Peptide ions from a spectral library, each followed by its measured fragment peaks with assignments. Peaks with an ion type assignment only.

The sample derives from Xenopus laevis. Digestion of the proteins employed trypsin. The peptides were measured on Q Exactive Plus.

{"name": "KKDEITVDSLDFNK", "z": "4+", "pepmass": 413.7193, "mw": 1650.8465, "mz": [120.081, 129.102, 130.086, 147.113, 173.128, 183.113, 201.123, 203.067, 215.102, 235.108, 244.129, 261.155, 263.102, 316.149, 391.194, 407.738, 408.225, 465.250, 500.258, 501.264, 505.243, 506.225, 523.250, 614.355, 636.326, 698.380, 715.401, 814.462, 929.489], "rel": [28, 66, 18, 28, 44, 5, 17, 13, 5, 42, 22, 52, 8, 7, 6, 7, 32, 18, 4, 5, 5, 4, 100, 7, 6, 6, 20, 5, 5], "ann": ["F immonium", "b2++", "y1-NH3+", "y1+", "int(TV-CO)", "int(TV-H2O)", "int(TV)", "int(DS)", "int(VD)", "int(DF-CO)", "y2-NH3+", "y2+", "int(DF)", "int(TVD)", "y3-NH3+", "b7++", "y3+", "b8++", "b9-NH3++", "b4+", "y4-H2O+", "y4-NH3+", "y4+", "b5+", "y5+", "b6-NH3+", "b6+", "b7+", "b8+"]}
Match probability: 0.99